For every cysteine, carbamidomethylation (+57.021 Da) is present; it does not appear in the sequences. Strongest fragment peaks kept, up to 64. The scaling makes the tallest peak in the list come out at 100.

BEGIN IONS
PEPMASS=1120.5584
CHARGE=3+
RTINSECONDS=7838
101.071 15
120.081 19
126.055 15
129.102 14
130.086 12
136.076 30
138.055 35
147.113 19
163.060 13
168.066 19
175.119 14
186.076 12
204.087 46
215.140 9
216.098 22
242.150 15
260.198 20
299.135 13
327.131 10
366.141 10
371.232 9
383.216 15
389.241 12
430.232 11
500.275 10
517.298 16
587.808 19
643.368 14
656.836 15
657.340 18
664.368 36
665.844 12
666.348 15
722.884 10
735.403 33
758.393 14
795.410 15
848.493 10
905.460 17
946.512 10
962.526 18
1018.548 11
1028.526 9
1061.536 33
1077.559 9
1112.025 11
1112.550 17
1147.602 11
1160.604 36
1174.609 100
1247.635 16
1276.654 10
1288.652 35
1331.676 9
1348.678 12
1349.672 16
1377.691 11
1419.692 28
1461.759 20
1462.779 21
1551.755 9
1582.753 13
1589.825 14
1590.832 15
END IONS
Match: FSVTQNRLDVSTLQSTYMNPDNLAFQEIK
Conf.: confident, 99%
Modifications: none; Chemical formula: C147H231N39O49S; Precursor error: +0.9 ppm; Intensity explained: 66%; Species: Mus musculus; Observed mass: 3358.653 Da
Ion assignments: 101.071 -> imm Q | 120.081 -> imm F | 129.102 -> y1-H2O+ | 130.086 -> y1-NH3+ | 136.076 -> imm Y | 147.113 -> y1+ | 215.140 -> int(TL) | 216.098 -> int(QS) | 242.150 -> int(LQ) | 260.198 -> y2+ | 327.131 -> int(NPD) | 371.232 -> y3-H2O+ | 389.241 -> y3+ | 430.232 -> int(STLQ) | 500.275 -> y4-NH3+ | 517.298 -> y4+ | 587.808 -> y10++ | 664.368 -> y5+ | 665.844 -> b12-H2O++ | 666.348 -> b12-H2O++ iso1 | 735.403 -> y6+ | 795.410 -> b14++ | 848.493 -> y7+ | 946.512 -> b8+ | 962.526 -> y8+ | 1061.536 -> b9+ | 1077.559 -> y9+ | 1160.604 -> b10+ | 1174.609 -> y10+ | 1247.635 -> b11+ | 1288.652 -> y11+ | 1348.678 -> b12+ | 1349.672 -> b12+ iso1 | 1419.692 -> y12+ | 1461.759 -> b13+ | 1582.753 -> y13+ | 1589.825 -> b14+ | 1590.832 -> b14+ iso1

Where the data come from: The sample was taken from Mus musculus. Sample details: genotype: wild type; material: intestine; extract: integral membrane fraction (carbonate-extracted); time: adult. The peptides come from proteins digested with trypsin.